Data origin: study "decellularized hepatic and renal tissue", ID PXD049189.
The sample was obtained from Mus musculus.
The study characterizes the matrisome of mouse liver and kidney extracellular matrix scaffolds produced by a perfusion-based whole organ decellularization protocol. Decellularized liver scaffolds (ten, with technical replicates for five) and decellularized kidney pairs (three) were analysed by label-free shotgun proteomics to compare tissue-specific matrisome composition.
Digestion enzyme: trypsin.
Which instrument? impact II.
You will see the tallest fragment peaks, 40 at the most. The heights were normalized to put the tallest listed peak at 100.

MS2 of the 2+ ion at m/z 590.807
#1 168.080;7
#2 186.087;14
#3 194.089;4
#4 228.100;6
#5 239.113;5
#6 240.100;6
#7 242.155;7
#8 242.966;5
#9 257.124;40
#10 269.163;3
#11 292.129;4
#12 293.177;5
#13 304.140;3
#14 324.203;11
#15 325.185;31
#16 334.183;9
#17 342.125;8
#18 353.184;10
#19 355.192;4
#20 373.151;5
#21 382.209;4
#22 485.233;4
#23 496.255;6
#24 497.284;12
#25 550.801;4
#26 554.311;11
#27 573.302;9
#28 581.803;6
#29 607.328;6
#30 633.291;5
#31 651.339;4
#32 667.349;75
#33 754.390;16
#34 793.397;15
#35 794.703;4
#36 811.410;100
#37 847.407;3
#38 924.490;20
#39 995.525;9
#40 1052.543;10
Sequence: QQPADAAARPGV (0.35)
Measured neutral mass: 1179.599 Da
Matched peaks: b2-18 239.113, b2-17 240.100, b2 257.124, precursor-18^2 581.803, y10 924.490, y11 1052.543